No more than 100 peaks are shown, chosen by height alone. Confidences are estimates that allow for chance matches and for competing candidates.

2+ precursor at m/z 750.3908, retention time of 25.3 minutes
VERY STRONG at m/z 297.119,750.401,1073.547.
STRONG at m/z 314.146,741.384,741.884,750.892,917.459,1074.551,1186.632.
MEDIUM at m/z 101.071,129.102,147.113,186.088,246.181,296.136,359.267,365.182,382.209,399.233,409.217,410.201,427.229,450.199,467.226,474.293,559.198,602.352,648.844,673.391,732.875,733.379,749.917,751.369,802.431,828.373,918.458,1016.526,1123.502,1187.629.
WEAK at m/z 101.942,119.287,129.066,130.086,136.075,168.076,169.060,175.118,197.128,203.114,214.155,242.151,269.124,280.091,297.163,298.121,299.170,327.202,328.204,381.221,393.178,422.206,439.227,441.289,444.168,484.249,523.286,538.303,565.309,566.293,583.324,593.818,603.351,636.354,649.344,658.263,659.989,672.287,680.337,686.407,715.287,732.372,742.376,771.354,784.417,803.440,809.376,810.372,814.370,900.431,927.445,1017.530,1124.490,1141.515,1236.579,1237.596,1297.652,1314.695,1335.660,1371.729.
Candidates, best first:
1. QGQIGVDEAQDIVK | 99%
Error: +2.9 ppm
Backbone bonds with an ion: 12 of 13
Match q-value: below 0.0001
Assignments: 1073.547 y10, 297.119 b3-NH3, 917.459 y8, 741.384 parent-H2O++, 314.146 b3, 1186.632 y11, 741.884 parent-H2O++ isotope, 1074.551 y10 isotope, 1016.526 y9, 467.226 b5-NH3, 101.071 a1, 186.088 b2, 673.391 y6, 802.431 y7, 918.458 y8 isotope, 147.113 y1, 1187.629 y11 isotope, 129.102 y1-H2O, 246.181 y2, 410.201 b4-NH3, 296.136 b3-H2O, 1123.502 b11-H2O, 409.217 b4-H2O, 474.293 y4, 648.844 y12-H2O++, 602.352 y5, 399.233 a4, 359.267 y3, 427.229 b4, 1017.530 y9 isotope, 168.076 b2-H2O, 1236.579 b12-H2O, 298.121 b3-NH3 isotope, 565.309 b6-H2O, 169.060 b2-NH3, 566.293 b6-NH3, 130.086 y1-NH3, 1314.695 y12, 1297.652 y12-NH3, 649.344 y12-H2O++ isotope, 810.372 b8-NH3, 583.324 b6, 299.170 int GQI, 242.151 int QI, 1124.490 b11-NH3, 809.376 b8-H2O, 1335.660 b13-H2O, 803.440 y7 isotope, 214.155 int QI-CO, 784.417 y7-H2O, 593.818 y11++, 680.337 b7-H2O, 1141.515 b11, 484.249 b5, 900.431 y8-NH3, 603.351 y5 isotope

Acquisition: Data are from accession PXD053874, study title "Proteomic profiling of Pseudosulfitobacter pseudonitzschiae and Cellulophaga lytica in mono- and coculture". The study's record names Cellulophaga lytica and Pseudosulfitobacter pseudonitzschiae. Sample conditions: material: cells from agar colonies; medium: RMAR agar (1.2% agar). The protease here was trypsin. Fragment spectra were generated by HCD and measured on Orbitrap Exploris 480.